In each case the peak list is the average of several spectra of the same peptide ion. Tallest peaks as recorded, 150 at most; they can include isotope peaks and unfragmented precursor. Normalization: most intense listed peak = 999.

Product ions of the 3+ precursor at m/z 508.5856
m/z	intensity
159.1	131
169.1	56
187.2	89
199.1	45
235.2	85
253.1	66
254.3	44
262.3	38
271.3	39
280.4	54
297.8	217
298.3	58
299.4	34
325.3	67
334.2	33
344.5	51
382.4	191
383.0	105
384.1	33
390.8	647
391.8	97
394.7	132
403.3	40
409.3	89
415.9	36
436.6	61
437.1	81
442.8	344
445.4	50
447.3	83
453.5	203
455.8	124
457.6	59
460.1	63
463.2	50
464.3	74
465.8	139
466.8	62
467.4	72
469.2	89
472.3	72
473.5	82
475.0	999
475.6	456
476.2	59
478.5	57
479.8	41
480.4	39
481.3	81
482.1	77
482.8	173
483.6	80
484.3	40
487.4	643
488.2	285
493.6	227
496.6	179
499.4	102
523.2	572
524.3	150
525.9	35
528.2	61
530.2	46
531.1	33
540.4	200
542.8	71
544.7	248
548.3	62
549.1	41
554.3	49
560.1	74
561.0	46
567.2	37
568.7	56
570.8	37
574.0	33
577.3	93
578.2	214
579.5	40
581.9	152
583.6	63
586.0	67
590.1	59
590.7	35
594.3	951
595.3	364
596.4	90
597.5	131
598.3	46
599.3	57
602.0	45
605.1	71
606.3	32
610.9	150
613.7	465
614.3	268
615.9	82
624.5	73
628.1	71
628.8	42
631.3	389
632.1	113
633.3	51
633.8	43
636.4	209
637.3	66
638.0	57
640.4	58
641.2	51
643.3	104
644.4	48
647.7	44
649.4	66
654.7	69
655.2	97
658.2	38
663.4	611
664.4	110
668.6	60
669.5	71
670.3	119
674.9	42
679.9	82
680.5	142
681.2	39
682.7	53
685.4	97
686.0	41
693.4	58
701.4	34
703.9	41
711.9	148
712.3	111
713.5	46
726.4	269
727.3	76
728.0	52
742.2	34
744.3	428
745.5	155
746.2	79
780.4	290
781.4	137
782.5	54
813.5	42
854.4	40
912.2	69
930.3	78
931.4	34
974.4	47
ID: TPVM[+15.9949]DALWANRPH
Reliability: confident, 99%
Modified residues: oxidation on M4 | Monoisotopic mass: 1522.7351 Da | Explained intensity: 42% | Source protein: 2,3-bisphosphoglycerate-independent phosphoglycerate mutase (gpmI, P37689) | Residues: 32-44 | Residues whose order the peaks leave open: P12-H13
Ion assignments:
y2 253.1
y3 409.3
y4 523.2
y5 594.3
y6 780.4
y6^2 390.8
y7^2 447.3
y8^2 482.8
y9^2 540.4
y10^2 613.7
y11^2 663.4
y11^3 442.8
y12^2 711.9
y12^3 475.0
b2 199.1
b6 631.3
b7 744.3
b8^2 465.8
b11^2 636.4
y5-NH3 577.3
immonium W 159.1
y4 isotope 524.3
y5 isotope 595.3
y6 isotope 781.4

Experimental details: The sample is from Escherichia coli. MS2 fragmentation method: CID. Low-resolution MS/MS; allow 0.5 m/z on fragment masses.